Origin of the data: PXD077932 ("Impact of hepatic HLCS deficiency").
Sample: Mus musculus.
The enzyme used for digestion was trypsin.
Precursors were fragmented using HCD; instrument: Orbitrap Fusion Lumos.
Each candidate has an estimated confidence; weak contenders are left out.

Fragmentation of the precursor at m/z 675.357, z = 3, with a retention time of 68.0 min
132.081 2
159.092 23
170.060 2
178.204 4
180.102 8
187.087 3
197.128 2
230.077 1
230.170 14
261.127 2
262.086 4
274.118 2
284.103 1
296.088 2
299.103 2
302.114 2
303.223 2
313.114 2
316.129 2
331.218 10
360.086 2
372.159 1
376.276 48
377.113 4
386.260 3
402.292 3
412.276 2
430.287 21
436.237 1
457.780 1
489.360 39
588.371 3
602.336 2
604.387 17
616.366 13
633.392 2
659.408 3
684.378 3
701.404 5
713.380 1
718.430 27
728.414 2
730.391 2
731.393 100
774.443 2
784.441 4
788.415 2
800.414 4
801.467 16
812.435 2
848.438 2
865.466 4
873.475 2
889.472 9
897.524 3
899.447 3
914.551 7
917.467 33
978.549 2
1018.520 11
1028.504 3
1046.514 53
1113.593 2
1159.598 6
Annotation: 376.276 -> y1; 489.360 -> y2; 604.387 -> y3; 718.430 -> y4; 865.466 -> y5; 978.549 -> y6; 331.218 -> b1; 430.287 -> b2; 616.366 -> b3; 731.393 -> b4; 917.467 -> b5; 1046.514 -> b6; 1159.598 -> b7; 701.404 -> y4-NH3; 801.467 -> y5-CH4SO; 848.438 -> y5-NH3; 914.551 -> y6-CH4SO; 412.276 -> b2-H2O; 713.380 -> b4-H2O; 1028.504 -> b6-H2O; 303.223 -> a1; 402.292 -> a2; 588.371 -> a3; 889.472 -> a5; 1018.520 -> a6; 230.077 -> ND internal; 261.127 -> LM[+15.9949] internal; 262.086 -> M[+15.9949]N internal; 274.118 -> WD-CO internal; 302.114 -> WD internal; 316.129 -> WE internal; 377.113 -> M[+15.9949]ND internal; 159.092 -> imm W; 230.170 -> cleaved tag
ID: [+229.1629]-TVWDWELM[+15.9949]NDIK[+229.1629] 0.99
Modified residues: a TMT 6/10/11-plex tag on the N-terminus, oxidation on M8 and a TMT 6/10/11-plex tag on K12
Chemical formula: C87[13C]8H144N18[15N]2O26S
Monoisotopic mass: 2023.0490 Da
Explained intensity: 87%
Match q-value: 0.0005
Protein: Endoplasmin (Hsp90b1, P08113)